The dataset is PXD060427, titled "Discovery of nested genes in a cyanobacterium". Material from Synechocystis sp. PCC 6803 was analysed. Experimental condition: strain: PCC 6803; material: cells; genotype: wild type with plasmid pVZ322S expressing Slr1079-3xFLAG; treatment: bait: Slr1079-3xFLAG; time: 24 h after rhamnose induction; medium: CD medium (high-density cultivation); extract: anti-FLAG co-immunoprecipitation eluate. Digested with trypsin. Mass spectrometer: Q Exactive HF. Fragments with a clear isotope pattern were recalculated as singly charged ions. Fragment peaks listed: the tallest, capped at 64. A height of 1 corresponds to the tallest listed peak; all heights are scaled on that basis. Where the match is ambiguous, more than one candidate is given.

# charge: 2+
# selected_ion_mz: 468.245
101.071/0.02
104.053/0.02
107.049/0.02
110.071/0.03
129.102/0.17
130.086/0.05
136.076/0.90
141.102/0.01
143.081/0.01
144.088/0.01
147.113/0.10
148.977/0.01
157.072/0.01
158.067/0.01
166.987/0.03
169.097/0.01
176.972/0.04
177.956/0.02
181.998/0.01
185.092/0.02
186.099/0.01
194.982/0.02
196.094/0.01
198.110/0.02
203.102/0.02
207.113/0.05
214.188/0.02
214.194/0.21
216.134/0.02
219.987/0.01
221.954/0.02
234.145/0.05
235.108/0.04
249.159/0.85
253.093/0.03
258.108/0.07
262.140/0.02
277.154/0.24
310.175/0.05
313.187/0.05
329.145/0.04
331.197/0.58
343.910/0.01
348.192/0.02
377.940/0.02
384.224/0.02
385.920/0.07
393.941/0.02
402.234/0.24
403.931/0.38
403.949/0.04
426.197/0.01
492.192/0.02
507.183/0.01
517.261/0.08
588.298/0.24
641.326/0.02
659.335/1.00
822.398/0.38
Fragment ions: 129.10 [y1-H2O], 130.09 [y1-NH3], 136.08 [immonium Y], 141.10 [int(AP-CO)], 143.08 [int(AA)], 147.11 [y1], 169.10 [int(AP)], 185.09 [int(PS)], 207.11 [int(YA-CO)], 216.13 [y2-H2O], 234.15 [y2], 235.11 [int(YA)], 249.16 [a2], 258.11 [int(AAD)], 277.15 [b2], 313.19 [y3-H2O], 329.15 [int(AADA)], 331.20 [y3], 348.19 [b3], 384.22 [y4-H2O], 402.23 [y4], 517.26 [y5], 588.30 [y6], 641.33 [y7-H2O], 659.34 [y7], 822.40 [y8]
Proposed peptide: IYAADAPSK [high, 99%]
Modifications: none; Elemental formula: C42H66N10O14; Monoisotopic mass: 934.4760 Da; Explained intensity: 81%; Cleavages seen: 8 of 8; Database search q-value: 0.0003; Taxon: Synechocystis sp.; Observed mass: 934.475 Da; Order not shown by the fragments: none